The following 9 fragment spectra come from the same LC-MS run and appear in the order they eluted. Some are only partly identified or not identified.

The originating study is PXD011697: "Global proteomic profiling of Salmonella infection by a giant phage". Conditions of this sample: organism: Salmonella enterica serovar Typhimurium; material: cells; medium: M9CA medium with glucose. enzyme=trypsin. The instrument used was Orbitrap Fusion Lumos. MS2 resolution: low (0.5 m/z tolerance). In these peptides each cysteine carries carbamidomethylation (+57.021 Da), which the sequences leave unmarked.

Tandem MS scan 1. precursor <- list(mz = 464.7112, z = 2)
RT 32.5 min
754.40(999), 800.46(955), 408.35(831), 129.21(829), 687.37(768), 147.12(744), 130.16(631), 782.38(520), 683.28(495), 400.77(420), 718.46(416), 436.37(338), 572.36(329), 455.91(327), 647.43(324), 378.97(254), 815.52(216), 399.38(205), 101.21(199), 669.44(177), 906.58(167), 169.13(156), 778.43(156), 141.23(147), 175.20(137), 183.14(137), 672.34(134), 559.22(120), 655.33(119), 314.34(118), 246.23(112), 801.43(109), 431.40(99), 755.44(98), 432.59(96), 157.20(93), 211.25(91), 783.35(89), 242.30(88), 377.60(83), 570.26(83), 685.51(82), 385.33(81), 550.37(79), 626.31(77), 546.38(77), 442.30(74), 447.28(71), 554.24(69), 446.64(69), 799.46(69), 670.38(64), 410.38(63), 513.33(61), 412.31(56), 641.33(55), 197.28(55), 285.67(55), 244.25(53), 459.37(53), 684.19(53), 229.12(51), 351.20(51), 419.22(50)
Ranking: {"GALDCSGVK and a sodium ion in place of a proton (+21.982 Da), position not fixed by the fragments": 0.90}
Fragment assignments: 101.21 = a2; 129.21 = b2; 147.12 = y1; 229.12 = y2-NH3; 242.30 = b3; 246.23 = y2; 351.20 = a4; 400.77 = y7^2; 436.37 = y8^2; 455.91 = prec-H2O^2; 550.37 = y5; 626.31 = b6; 655.33 = a7; 683.28 = b7; 684.19 = b7 M+1; 687.37 = y6; 782.38 = b8; 800.46 = y7; 801.43 = y7 M+1

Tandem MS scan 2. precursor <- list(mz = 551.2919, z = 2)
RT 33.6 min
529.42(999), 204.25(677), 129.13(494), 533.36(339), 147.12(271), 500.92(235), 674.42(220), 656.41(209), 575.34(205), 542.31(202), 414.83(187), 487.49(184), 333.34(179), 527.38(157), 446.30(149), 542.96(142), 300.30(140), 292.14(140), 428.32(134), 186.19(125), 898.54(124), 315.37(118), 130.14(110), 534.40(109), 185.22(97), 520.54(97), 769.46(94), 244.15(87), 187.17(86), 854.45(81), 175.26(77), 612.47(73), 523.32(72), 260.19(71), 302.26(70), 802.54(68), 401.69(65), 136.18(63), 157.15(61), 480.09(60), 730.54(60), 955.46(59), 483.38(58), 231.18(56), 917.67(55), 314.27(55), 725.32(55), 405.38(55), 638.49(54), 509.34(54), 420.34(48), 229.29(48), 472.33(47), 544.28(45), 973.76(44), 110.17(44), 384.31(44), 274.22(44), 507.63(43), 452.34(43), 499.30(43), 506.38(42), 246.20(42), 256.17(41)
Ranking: {"(+26.02)-TGDKVELEGK": 0.85, "other": 0.15}
Mods: an acetaldehyde adduct on the N-terminus
Monoisotopic mass: 1100.5714 Da
Mass error: -1.9 ppm
Explained intensity: 46%
Bonds covered: 8 of 9
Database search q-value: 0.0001
Residues whose order the peaks leave open: T1-G2
Fragment assignments: 129.13 = y1-H2O; 147.12 = y1; 157.15 = a2; 185.22 = b2; 186.19 = y2-H2O; 204.25 = y2; 300.30 = b3; 333.34 = y3; 428.32 = b4; 446.30 = y4; 509.34 = b5-H2O; 527.38 = b5; 542.31 = prec-H2O^2; 575.34 = y5; 638.49 = b6-H2O; 656.41 = b6; 674.42 = y6; 769.46 = b7; 802.54 = y7; 898.54 = b8; 917.67 = y8; 955.46 = b9

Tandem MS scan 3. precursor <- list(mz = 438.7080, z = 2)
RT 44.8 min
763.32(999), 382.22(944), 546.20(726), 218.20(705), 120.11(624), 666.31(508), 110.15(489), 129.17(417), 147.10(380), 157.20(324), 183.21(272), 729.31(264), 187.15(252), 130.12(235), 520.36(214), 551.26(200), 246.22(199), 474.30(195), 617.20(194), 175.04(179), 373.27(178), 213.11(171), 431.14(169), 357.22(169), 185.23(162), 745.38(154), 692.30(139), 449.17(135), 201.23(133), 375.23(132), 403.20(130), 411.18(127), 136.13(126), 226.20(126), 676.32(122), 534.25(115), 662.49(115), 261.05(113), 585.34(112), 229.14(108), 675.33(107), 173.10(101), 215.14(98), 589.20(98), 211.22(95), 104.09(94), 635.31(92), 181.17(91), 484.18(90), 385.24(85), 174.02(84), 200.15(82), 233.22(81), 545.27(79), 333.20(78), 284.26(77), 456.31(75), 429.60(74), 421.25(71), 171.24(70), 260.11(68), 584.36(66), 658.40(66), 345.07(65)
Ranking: {"LPDW(+31.99)DAK": 0.90}
Mods: dioxidation on W4
Monoisotopic mass: 875.4025 Da
Mass error: -1.2 ppm
Explained intensity: 37%
Bonds covered: 6 of 6
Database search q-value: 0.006
Residues whose order the peaks leave open: none
Fragment assignments: 129.17 = y1-H2O; 147.10 = y1; 183.21 = a2; 200.15 = y2-H2O; 211.22 = b2; 218.20 = y2; 333.20 = y3; 382.22 = y6^2; 429.60 = prec-H2O^2; 534.25 = y4-NH3; 551.26 = y4; 666.31 = y5; 763.32 = y6

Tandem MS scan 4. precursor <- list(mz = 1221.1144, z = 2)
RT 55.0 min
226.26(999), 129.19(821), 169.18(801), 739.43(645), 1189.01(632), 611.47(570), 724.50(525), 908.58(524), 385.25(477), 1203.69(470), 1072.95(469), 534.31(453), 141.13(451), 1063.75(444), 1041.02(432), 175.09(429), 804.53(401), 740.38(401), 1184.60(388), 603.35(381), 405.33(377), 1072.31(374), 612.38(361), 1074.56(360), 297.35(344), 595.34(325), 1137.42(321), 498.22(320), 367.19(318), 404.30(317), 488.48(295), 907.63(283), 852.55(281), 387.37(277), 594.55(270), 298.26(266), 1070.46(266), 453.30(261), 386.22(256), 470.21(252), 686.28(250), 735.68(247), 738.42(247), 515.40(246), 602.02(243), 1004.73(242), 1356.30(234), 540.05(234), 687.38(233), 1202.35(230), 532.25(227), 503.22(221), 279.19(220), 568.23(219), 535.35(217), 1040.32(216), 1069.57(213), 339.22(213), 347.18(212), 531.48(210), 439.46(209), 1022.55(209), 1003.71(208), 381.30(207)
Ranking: {"APKPGTELLLGDDESIHATM(+15.99)TAR selected as M+2": 0.70, "other": 0.30}
Fragment assignments: 141.13 = a2; 169.18 = b2; 175.09 = y1; 279.19 = b3-H2O; 297.35 = b3; 347.18 = y3; 534.31 = b6-H2O; 595.34 = y5; 907.63 = b9; 1003.71 = b10-NH3 or y9; 1072.31 = y20^2; 1184.60 = y22^2

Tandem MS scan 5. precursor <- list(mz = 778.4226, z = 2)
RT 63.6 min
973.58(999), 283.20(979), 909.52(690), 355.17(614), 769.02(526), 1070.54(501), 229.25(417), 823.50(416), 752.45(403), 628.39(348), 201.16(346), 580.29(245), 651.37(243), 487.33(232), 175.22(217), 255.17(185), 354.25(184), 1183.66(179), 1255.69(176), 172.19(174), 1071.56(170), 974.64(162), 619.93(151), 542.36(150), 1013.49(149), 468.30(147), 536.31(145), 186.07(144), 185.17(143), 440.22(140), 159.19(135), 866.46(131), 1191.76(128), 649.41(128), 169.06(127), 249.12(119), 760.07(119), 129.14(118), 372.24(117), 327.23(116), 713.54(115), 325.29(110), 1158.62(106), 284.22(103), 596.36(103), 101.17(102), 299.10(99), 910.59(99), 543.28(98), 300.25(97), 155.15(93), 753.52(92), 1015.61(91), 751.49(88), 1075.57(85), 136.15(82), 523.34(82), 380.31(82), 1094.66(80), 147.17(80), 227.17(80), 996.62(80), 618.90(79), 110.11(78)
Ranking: {"DLAPGQPVQLTM(+15.99)IR selected as M+1": 0.99}
Mods: oxidation on M12
Monoisotopic mass: 1553.8236 Da
Explained intensity: 29%
Bonds covered: 7 of 13
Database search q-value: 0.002
Residues whose order the peaks leave open: D1-L2, G5-Q6, P7-Q9, T11-I13
Fragment assignments: 175.22 = y1; 201.16 = a2; 229.25 = b2; 487.33 = y8^2; 536.31 = y4; 628.39 = y11^2; 649.41 = y5; 769.02 = prec-H2O^2; 973.58 = y8; 974.64 = y8 M+1; 1158.62 = y10; 1255.69 = y11

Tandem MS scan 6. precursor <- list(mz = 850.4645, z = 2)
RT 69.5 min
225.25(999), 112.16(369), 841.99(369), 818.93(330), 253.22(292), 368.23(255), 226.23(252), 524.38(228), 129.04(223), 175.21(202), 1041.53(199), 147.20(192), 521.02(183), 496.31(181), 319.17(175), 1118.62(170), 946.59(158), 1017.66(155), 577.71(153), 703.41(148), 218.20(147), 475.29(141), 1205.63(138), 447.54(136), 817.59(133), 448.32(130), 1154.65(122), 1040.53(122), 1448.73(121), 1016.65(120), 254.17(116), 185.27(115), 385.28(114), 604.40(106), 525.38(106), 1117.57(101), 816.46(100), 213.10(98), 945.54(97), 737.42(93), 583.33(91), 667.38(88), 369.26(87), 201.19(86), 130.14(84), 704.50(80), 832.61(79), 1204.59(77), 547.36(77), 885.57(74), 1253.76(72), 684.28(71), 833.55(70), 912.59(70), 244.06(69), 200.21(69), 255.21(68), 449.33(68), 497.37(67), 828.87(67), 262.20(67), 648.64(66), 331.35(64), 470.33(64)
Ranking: {"(+26.02)-LIDQSTAEIVETAKR": 0.85, "other": 0.15}
Mods: an acetaldehyde adduct on the N-terminus
Monoisotopic mass: 1698.9152 Da
Mass error: -0.5 ppm
Explained intensity: 40%
Bonds covered: 11 of 14
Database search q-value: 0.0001
Residues whose order the peaks leave open: L1-I2, T12-K14
Fragment assignments: 112.16 = a1; 175.21 = y1; 225.25 = a2; 253.22 = b2; 368.23 = b3; 369.26 = b3 M+1; 475.29 = y4; 496.31 = b4; 497.37 = b4 M+1; 583.33 = b5; 604.40 = y5; 667.38 = b6-NH3; 684.28 = b6; 703.41 = y6; 704.50 = y6 M+1; 737.42 = b7-H2O; 816.46 = y7; 945.54 = y8; 1016.65 = y9; 1117.57 = y10; 1204.59 = y11

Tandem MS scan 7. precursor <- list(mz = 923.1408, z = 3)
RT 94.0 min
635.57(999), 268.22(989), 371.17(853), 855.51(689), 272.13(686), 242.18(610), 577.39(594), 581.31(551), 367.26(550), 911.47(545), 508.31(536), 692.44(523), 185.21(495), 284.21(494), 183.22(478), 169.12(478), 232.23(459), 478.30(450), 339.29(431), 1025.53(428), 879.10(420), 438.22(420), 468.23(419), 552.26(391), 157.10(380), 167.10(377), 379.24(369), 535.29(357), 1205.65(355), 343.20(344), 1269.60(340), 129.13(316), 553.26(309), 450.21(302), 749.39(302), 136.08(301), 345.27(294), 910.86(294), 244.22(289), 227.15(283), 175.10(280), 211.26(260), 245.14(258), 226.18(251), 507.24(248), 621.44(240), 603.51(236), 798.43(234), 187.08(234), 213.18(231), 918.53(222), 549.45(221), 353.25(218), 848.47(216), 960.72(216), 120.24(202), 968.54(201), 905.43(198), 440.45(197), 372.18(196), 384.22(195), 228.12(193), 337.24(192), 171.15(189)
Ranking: {"(+42.01)-AAGEPLPAVVPAGPDNPM(+15.99)GLYALYIGR": 0.90}
Mods: acetylation on the N-terminus and oxidation on M18
Monoisotopic mass: 2766.4051 Da
Mass error: -1.6 ppm
Explained intensity: 46%
Bonds covered: 19 of 26
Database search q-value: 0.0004
Residues whose order the peaks leave open: A1-A2, P7-A8, P11-P14, D15-N16, P17-M18
Fragment assignments: 136.08 = imm Y; 157.10 = a2 or y1-H2O; 167.10 = b2-H2O; 175.10 = y1; 185.21 = b2; 232.23 = y2; 242.18 = b3; 345.27 = y3; 353.25 = b4-H2O; 371.17 = b4; 372.18 = b4 M+1; 450.21 = b5-H2O; 468.23 = b5; 508.31 = y4; 581.31 = b6; 621.44 = y5; 635.57 = b14^2; 692.44 = y6; 749.39 = b8; 798.43 = y14^2 or b17^2; 848.47 = b9; 855.51 = y7; 910.86 = y17^2; 960.72 = y18^2; 968.54 = y8; 1025.53 = y9; 1269.60 = y11

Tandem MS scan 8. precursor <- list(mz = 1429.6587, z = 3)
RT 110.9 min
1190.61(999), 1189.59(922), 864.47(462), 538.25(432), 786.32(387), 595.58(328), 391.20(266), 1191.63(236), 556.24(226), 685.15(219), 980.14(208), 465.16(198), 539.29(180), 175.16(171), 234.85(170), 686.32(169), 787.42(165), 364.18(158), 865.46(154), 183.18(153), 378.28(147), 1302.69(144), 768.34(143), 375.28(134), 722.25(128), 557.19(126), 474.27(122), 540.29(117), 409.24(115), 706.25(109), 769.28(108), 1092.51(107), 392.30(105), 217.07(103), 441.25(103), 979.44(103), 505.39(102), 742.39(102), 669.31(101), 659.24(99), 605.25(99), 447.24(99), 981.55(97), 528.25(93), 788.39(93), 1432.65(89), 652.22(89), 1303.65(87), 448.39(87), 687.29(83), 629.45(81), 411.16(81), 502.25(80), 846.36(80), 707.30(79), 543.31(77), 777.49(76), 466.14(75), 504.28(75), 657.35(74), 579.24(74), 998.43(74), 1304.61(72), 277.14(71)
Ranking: {"EPIS(-18.01)M(+15.99)ETPIGDDEDSHLGDFIEDTTLELPLDSATTESLR": 0.25, "E(-18.01)PISM(+15.99)ETPIGDDEDSHLGDFIEDTTLELPLDSATTESLR": 0.15, "other": 0.60}
Positional isomers that this scan does not fully resolve.
Fragment assignments, assuming the first: 175.16 = y1; 375.28 = y3; 391.20 = b4-H2O; 409.24 = b4; 504.28 = y4; 528.25 = a5; 538.25 = b5-H2O; 539.29 = b5-H2O M+1; 556.24 = b5; 595.58 = y11^2; 605.25 = y5; 657.35 = a6; 685.15 = b6; 706.25 = y6; 768.34 = b7-H2O; 777.49 = y7; 786.32 = b7; 787.42 = b7 M+1; 864.47 = y8; 865.46 = y8 M+1; 979.44 = y9; 1092.51 = y10; 1189.59 = y11; 1302.69 = y12; 1303.65 = y12 M+1

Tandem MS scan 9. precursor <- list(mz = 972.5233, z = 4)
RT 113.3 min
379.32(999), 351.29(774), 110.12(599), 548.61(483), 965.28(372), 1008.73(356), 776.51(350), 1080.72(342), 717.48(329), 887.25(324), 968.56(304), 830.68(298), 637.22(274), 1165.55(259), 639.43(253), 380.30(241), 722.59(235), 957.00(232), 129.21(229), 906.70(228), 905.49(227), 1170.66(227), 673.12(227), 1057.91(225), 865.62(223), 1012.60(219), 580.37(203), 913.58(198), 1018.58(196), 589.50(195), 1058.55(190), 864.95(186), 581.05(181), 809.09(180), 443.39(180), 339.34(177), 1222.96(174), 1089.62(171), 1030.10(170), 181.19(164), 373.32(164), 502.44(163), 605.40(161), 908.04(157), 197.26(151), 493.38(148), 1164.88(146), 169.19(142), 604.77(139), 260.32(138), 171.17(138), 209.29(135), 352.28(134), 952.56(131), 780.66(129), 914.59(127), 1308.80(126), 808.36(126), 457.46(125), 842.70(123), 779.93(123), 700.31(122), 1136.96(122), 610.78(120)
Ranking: {"GLAHPLKPVVM(+15.99)LGNN(+0.98)GLTEGVLAEIEQALEHHELIK": 0.80, "GLAHPLKPVVM(+15.99)LGN(+0.98)NGLTEGVLAEIEQALEHHELIK": 0.10}
Positional isomers that this scan does not fully resolve.
Fragment assignments, assuming the first: 110.12 = imm H; 129.21 = y1-H2O; 171.17 = b2; 260.32 = y2; 351.29 = a4; 373.32 = y3; 379.32 = b4; 380.30 = b4 M+1; 457.46 = b9^2; 502.44 = y4; 580.37 = b11^2; 589.50 = b6; 639.43 = y5; 717.48 = b7; 722.59 = b14^2; 776.51 = y6; 779.93 = b15^2; 830.68 = y14^2; 864.95 = b17^2; 887.25 = y15^2; 905.49 = y7; 906.70 = b18-H2O^2; 913.58 = b9; 914.59 = b9 M+1; 965.28 = y17^2; 1008.73 = b20^2; 1012.60 = b10; 1018.58 = y8; 1057.91 = y29^3 or b21^2; 1089.62 = y9; 1136.96 = y20^2; 1170.66 = y32^3; 1222.96 = y22^2